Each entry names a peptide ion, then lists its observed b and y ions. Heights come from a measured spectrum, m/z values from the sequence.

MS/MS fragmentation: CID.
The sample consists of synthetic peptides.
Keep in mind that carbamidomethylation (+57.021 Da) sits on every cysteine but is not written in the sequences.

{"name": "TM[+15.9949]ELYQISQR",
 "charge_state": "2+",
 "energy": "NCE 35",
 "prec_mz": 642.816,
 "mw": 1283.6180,
 "moz": [249.090, 303.178, 378.133, 390.210, 491.217, 503.294, 518.775, 631.352, 654.280, 782.339, 794.416, 895.423, 907.500, 1036.542, 1110.514],
 "intensity": [166, 166, 250, 999, 333, 416, 166, 416, 166, 166, 833, 833, 250, 583, 83],
 "label": ["b2", "y2", "b3", "y3", "b4", "y4", "y8^2+", "y5", "b5", "b6", "y6", "b7", "y7", "y8", "b9"]}

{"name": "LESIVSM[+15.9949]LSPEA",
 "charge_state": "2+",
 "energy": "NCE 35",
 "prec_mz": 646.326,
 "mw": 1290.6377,
 "moz": [219.098, 243.134, 316.150, 330.166, 403.182, 443.250, 516.266, 542.318, 629.350, 663.302, 750.334, 776.386, 849.402, 889.470, 962.486, 976.502, 1049.518, 1073.555, 1202.597],
 "intensity": [23, 34, 678, 34, 459, 69, 172, 333, 666, 207, 678, 138, 184, 631, 46, 999, 34, 34, 11],
 "label": ["y2", "b2", "y3", "b3", "y4", "b4", "y5", "b5", "b6", "y6", "y7", "b7", "y8", "b8", "y9", "b9", "y10", "b10", "b11"]}

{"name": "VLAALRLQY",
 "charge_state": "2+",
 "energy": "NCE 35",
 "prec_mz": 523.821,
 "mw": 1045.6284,
 "moz": [182.081, 213.160, 284.197, 310.140, 355.234, 369.255, 417.745, 423.224, 433.285, 468.318, 474.287, 579.325, 624.419, 692.409, 737.503, 763.446, 834.483, 865.562, 947.567],
 "intensity": [160, 370, 170, 70, 150, 30, 100, 110, 639, 140, 50, 270, 170, 320, 160, 280, 999, 440, 30],
 "label": ["y1", "b2", "b3", "y2", "b4", "b7^2+", "y7^2+", "y3", "b8^2+", "b5", "y8^2+", "y4", "b6", "y5", "b7", "y6", "y7", "b8", "y8"]}

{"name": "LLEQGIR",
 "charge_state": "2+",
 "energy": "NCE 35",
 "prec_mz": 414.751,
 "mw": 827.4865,
 "moz": [175.119, 227.175, 288.203, 301.666, 345.224, 356.218, 358.208, 473.283, 484.277, 602.326, 654.382, 715.410],
 "intensity": [50, 330, 20, 40, 100, 60, 40, 170, 40, 999, 30, 70],
 "label": ["y1", "b2", "y2", "y5^2+", "y3", "b3", "y6^2+", "y4", "b4", "y5", "b6", "y6"]}

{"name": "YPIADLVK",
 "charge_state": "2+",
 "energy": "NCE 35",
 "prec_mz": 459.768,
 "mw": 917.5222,
 "moz": [147.113, 246.181, 261.123, 329.710, 359.265, 374.207, 378.237, 445.245, 474.292, 545.329, 560.271, 658.413, 673.356, 755.466, 772.424],
 "intensity": [40, 10, 130, 50, 70, 90, 999, 50, 30, 180, 50, 460, 30, 200, 50],
 "label": ["y1", "y2", "b2", "y6^2+", "y3", "b3", "y7^2+", "b4", "y4", "y5", "b5", "y6", "b6", "y7", "b7"]}

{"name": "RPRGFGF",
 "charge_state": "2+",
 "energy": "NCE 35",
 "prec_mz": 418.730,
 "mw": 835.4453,
 "moz": [166.086, 223.108, 234.146, 254.161, 292.153, 307.680, 336.190, 340.679, 370.176, 410.262, 583.299, 671.374, 680.352],
 "intensity": [230, 160, 30, 160, 10, 20, 150, 70, 50, 999, 160, 50, 190],
 "label": ["y1", "y2", "b4^2+", "b2", "y5^2+", "b5^2+", "b6^2+", "y6^2+", "y3", "b3", "y5", "b6", "y6"]}

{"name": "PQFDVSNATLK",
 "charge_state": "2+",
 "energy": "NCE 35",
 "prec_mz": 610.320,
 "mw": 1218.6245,
 "moz": [226.119, 260.197, 361.245, 373.187, 432.282, 488.214, 546.325, 561.793, 587.282, 633.357, 674.314, 732.425, 847.452, 859.394, 960.442, 994.520, 1073.526, 1122.579],
 "intensity": [406, 33, 55, 154, 110, 230, 55, 33, 143, 285, 33, 209, 285, 11, 11, 999, 22, 55],
 "label": ["b2", "y2", "y3", "b3", "y4", "b4", "y5", "y10^2+", "b5", "y6", "b6", "y7", "y8", "b8", "b9", "y9", "b10", "y10"]}

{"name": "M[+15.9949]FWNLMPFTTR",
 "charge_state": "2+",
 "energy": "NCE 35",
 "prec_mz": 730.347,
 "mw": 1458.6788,
 "moz": [276.167, 295.111, 377.214, 481.190, 524.283, 583.295, 595.233, 621.336, 708.317, 752.376, 839.358, 865.460, 936.411, 979.503, 1083.479, 1165.582, 1184.527, 1285.574],
 "intensity": [20, 40, 30, 130, 20, 30, 80, 999, 390, 500, 460, 110, 20, 200, 30, 150, 20, 10],
 "label": ["y2", "b2", "y3", "b3", "y4", "y9^2+", "b4", "y5", "b5", "y6", "b6", "y7", "b7", "y8", "b8", "y9", "b9", "b10"]}

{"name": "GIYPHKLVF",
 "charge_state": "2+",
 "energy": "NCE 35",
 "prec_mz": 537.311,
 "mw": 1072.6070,
 "moz": [166.086, 171.113, 265.155, 322.200, 334.176, 370.726, 405.237, 431.229, 452.258, 454.771, 506.334, 568.288, 643.393, 696.383, 740.445, 809.467, 903.509, 908.535],
 "intensity": [50, 40, 50, 130, 100, 270, 140, 20, 539, 999, 110, 30, 50, 40, 649, 150, 90, 160],
 "label": ["y1", "b2", "y2", "y5^2+", "b3", "y6^2+", "b7^2+", "b4", "y7^2+", "b8^2+", "y4", "b5", "y5", "b6", "y6", "b7", "y7", "b8"]}

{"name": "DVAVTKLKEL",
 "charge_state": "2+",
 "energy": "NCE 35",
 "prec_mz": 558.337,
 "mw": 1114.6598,
 "moz": [215.103, 261.145, 286.140, 366.237, 385.208, 389.239, 415.771, 428.269, 451.289, 486.256, 492.790, 500.824, 502.324, 614.351, 630.419, 727.435, 731.466, 830.535, 855.530, 901.572, 984.572],
 "intensity": [410, 50, 509, 30, 170, 90, 90, 20, 999, 90, 549, 280, 320, 40, 160, 180, 849, 340, 250, 450, 20],
 "label": ["b2", "y2", "b3", "y6^2+", "b4", "y3", "y7^2+", "b8^2+", "y8^2+", "b5", "b9^2+", "y9^2+", "y4", "b6", "y5", "b7", "y6", "y7", "b8", "y8", "b9"]}